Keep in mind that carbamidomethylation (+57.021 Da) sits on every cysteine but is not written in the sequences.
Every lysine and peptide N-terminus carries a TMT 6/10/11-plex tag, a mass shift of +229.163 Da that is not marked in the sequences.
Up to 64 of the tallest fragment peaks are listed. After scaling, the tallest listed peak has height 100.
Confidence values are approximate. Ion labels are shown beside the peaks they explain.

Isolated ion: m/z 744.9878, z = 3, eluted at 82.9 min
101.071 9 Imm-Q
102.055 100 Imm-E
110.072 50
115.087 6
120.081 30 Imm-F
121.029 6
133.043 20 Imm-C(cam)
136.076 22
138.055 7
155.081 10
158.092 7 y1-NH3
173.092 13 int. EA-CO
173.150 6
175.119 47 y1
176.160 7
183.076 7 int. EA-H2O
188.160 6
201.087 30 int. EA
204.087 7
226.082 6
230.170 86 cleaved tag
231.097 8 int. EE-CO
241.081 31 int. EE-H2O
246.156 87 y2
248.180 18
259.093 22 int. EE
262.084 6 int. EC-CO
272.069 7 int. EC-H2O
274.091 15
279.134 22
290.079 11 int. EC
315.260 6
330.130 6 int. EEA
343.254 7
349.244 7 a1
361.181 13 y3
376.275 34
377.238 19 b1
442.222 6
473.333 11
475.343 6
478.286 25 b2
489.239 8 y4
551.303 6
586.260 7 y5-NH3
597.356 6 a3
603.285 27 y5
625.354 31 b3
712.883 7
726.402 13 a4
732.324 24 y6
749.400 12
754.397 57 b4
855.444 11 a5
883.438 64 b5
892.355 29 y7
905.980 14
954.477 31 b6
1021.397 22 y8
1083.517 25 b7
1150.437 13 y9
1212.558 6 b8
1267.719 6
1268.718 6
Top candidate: FTFEEAEEECENQDAR
Estimated confidence: 0.99
Precursor mass error: -2.9 ppm | Intensity explained: 76% | Stretches of unproven order: none

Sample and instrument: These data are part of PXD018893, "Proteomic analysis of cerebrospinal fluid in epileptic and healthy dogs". Biological source: Canis lupus familiaris. Sample details: material: cerebrospinal fluid. Proteolytic enzyme: trypsin. The instrument in this experiment was Q Exactive Plus.